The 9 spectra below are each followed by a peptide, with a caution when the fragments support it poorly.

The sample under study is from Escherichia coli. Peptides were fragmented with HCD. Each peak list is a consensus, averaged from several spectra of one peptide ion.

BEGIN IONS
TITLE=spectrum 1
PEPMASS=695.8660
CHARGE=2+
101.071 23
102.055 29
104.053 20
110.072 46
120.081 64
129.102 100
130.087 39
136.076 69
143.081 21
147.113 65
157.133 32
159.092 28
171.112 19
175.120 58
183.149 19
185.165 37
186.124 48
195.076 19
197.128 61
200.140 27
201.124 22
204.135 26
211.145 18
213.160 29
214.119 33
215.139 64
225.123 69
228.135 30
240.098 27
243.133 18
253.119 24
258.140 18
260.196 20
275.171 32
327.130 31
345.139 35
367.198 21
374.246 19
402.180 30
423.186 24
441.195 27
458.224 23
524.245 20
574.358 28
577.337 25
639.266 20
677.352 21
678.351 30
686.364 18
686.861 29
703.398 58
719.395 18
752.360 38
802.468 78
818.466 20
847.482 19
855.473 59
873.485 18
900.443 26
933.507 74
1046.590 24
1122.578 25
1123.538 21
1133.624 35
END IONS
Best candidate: [+42.0106]-QSSLMVESLVQK (0.99)
Peak annotations: 101.071 [Q immonium], 102.055 [E immonium], 104.053 [M immonium], 129.102 [y1-H2O], 130.087 [y1-NH3], 143.081 [a1], 147.113 [y1], 240.098 [b2-H2O], 275.171 [y2], 327.130 [b3-H2O], 345.139 [b3], 441.195 [b4-NH3], 458.224 [b4], 574.358 [y5], 686.861 [precursor-H2O^2], 703.398 [y6], 802.468 [y7], 933.507 [y8], 1046.590 [y9], 1133.624 [y10]

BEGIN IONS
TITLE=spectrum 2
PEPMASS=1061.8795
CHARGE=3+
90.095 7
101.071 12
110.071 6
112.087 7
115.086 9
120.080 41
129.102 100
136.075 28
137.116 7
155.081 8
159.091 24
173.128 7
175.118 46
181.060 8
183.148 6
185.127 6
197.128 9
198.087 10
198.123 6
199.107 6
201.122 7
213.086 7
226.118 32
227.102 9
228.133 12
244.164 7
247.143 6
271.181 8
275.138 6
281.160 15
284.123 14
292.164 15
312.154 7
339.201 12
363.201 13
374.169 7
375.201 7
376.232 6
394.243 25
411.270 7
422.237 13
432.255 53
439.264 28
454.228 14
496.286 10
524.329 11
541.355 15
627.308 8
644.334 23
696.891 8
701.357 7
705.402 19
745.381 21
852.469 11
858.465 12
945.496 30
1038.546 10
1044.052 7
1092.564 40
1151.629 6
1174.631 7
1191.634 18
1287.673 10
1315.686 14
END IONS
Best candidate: YKAFDGYWGTK[+8.0142]PQIDTLVFSITPDASVR (0.90)
Peak annotations: 101.071 [Q immonium], 112.087 [R-NH3 immonium], 120.080 [F immonium], 136.075 [Y immonium], 159.091 [W immonium], 173.128 [internal SI-CO], 175.118 [y1], 198.123 [internal PQ-CO], 199.107 [internal TP], 201.122 [internal SI], 213.086 [internal PD], 226.118 [internal PQ], 247.143 [internal VF], 275.138 [b2-NH3], 284.123 [internal PDA], 292.164 [b2], 339.201 [internal PQI], 363.201 [b3], 432.255 [y4], 454.228 [internal PQID], 627.308 [y6-NH3], 644.334 [y6], 745.381 [y7], 858.465 [y8], 945.496 [y9], 1092.564 [y10], 1191.634 [y11]

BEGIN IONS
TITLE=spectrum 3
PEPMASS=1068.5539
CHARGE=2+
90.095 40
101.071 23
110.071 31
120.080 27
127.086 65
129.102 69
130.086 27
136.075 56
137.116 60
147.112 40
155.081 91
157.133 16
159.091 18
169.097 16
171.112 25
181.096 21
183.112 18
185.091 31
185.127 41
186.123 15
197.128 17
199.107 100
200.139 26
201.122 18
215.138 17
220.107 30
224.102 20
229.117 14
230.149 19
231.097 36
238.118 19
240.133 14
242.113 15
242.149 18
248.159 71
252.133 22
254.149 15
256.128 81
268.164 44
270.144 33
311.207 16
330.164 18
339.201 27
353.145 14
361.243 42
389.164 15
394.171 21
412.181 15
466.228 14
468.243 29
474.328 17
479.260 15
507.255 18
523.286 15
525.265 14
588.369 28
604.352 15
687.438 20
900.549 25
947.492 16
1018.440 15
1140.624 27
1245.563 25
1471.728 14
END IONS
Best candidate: GPMSS[+57.0215]LYGSDALGGVVNIITK (0.90)
Peak annotations: 127.086 [a2], 129.102 [y1-H2O], 130.086 [y1-NH3], 136.075 [Y immonium], 147.112 [y1], 155.081 [b2], 230.149 [y2-H2O], 242.149 [internal ALG], 248.159 [y2], 361.243 [y3], 474.328 [y4], 588.369 [y5], 687.438 [y6], 900.549 [y9]

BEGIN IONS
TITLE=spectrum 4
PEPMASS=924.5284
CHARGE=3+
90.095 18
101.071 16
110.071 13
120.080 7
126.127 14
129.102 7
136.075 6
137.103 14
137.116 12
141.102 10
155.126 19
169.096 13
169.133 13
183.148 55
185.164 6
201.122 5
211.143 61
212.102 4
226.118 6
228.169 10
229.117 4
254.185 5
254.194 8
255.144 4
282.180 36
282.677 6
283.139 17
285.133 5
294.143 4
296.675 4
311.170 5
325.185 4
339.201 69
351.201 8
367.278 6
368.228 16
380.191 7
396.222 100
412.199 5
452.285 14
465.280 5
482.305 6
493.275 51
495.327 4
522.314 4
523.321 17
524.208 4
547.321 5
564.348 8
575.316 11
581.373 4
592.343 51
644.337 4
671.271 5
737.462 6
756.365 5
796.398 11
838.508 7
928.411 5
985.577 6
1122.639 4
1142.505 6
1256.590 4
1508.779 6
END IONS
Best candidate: LGA[+42.0470]NPVPLQLAIGAEEHFTGVVDLVK[+42.0470] (0.60)
Peak annotations: 101.071 [Q immonium], 110.071 [H immonium], 120.080 [F immonium]

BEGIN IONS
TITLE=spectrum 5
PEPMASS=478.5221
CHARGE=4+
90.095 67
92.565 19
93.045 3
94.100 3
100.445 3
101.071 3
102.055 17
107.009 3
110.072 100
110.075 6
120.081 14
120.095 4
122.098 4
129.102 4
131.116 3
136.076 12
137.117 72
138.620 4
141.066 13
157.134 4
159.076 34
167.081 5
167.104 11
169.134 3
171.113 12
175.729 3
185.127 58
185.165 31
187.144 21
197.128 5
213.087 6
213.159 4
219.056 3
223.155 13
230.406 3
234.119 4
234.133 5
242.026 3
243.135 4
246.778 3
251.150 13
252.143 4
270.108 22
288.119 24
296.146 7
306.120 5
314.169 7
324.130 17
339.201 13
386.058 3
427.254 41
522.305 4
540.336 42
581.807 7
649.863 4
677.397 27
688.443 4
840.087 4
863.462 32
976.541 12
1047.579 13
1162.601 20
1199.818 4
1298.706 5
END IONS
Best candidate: VLGETIK[+8.0142]DALGEHILER[+10.0083] (0.99)
Peak annotations: 102.055 [E immonium], 110.072 [H immonium], 171.113 [internal LG], 185.127 [y1], 185.165 [a2], 213.159 [b2], 223.155 [internal HI-CO], 243.135 [internal LE], 251.150 [internal HI], 252.143 [internal K[+8.0142]D], 270.108 [internal GET-H2O], 288.119 [internal GET], 306.120 [internal GEH-H2O], 314.169 [y2], 324.130 [internal GEH], 339.201 [y5^2], 427.254 [y3], 540.336 [y4], 581.807 [y10^2], 649.863 [y11^2], 677.397 [y5], 863.462 [y7], 976.541 [y8], 1047.579 [y9], 1162.601 [y10], 1298.706 [y11]

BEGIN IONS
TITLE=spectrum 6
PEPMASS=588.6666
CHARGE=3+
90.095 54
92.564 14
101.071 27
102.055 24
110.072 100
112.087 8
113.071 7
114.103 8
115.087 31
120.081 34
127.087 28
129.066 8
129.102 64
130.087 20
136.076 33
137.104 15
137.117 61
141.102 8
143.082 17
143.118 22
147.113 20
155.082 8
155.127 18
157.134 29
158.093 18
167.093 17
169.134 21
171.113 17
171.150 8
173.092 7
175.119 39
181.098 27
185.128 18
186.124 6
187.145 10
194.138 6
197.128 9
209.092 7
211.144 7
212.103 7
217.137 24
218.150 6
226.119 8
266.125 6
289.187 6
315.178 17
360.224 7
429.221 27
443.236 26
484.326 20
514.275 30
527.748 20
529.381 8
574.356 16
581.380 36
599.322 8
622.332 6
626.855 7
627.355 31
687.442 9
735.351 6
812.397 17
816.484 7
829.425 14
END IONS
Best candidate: TGRNPQTGK[+8.0142]EITIAAAK (0.90)
Peak annotations: 101.071 [Q immonium], 102.055 [E immonium], 112.087 [R-NH3 immonium], 129.102 [y1-H2O], 130.087 [y1-NH3], 147.113 [y1], 158.093 [b3^2], 218.150 [y2], 289.187 [y3], 315.178 [b3], 360.224 [y4], 429.221 [b4], 574.356 [y6], 687.442 [y7], 812.397 [b8], 816.484 [y8]

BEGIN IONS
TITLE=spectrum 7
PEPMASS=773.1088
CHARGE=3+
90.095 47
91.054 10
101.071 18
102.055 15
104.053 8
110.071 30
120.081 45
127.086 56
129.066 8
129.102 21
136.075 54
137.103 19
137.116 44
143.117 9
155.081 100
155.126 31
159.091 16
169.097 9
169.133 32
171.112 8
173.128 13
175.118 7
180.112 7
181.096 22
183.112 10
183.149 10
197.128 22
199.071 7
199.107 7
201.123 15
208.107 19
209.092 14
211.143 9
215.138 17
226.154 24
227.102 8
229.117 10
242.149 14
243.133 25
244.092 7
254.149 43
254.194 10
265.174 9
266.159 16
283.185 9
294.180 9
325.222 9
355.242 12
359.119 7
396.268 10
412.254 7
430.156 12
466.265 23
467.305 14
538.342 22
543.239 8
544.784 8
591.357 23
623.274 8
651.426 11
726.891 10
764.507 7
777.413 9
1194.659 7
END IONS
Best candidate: IFINAGRGPVVDENALIAALQK[+8.0142] (0.90)
Peak annotations: 101.071 [Q immonium], 102.055 [E immonium], 120.081 [F immonium], 137.116 [y1-H2O], 155.126 [y1], 265.174 [y2-H2O], 266.159 [y2-NH3], 283.185 [y2], 396.268 [y3], 467.305 [y4], 538.342 [y5], 651.426 [y6], 764.507 [y7]

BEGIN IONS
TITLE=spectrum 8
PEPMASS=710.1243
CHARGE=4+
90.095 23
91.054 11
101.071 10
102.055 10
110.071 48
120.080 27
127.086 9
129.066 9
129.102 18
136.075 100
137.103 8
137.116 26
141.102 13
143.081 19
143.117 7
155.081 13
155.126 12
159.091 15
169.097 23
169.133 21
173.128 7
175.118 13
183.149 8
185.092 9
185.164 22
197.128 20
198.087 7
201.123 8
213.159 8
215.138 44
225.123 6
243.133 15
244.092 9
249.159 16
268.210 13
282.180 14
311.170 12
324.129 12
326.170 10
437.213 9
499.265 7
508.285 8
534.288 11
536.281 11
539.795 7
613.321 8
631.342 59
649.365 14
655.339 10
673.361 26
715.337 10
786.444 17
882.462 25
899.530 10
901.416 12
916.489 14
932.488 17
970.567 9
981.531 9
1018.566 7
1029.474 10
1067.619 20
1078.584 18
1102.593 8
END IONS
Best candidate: LVADHLIAANLAGHDSHGIGMIPSYVR[+10.0083] (0.90)
Peak annotations: 110.071 [H immonium], 136.075 [Y immonium], 185.164 [a2], 213.159 [b2], 324.129 [internal ADH], 437.213 [internal ADHL], 508.285 [a5], 534.288 [y4], 536.281 [b5], 631.342 [y5], 649.365 [b6], 655.339 [y12-NH3^2], 932.488 [y8], 1018.566 [b10], 1102.593 [y10]

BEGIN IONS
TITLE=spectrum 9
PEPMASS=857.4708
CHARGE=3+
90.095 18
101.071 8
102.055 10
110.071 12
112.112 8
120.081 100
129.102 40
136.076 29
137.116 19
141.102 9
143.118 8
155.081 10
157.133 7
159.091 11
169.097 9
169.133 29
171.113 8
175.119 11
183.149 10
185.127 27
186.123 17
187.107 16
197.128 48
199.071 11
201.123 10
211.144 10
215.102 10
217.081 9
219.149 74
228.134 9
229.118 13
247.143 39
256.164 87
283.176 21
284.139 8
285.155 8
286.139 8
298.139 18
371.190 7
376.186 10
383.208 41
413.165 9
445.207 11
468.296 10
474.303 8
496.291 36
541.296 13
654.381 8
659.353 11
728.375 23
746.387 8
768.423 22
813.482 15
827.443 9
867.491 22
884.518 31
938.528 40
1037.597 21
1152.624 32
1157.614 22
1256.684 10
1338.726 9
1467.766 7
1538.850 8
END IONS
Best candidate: VGWLYS[+43.0058]VIAPGKVSADAPLELVSR (0.90)
Peak annotations: 102.055 [E immonium], 129.102 [a2], 136.076 [Y immonium], 159.091 [W immonium], 175.119 [y1], 474.303 [y4], 813.482 [y7], 867.491 [y8-NH3], 884.518 [y8], 1157.614 [y11], 1256.684 [y12], 1538.850 [y15]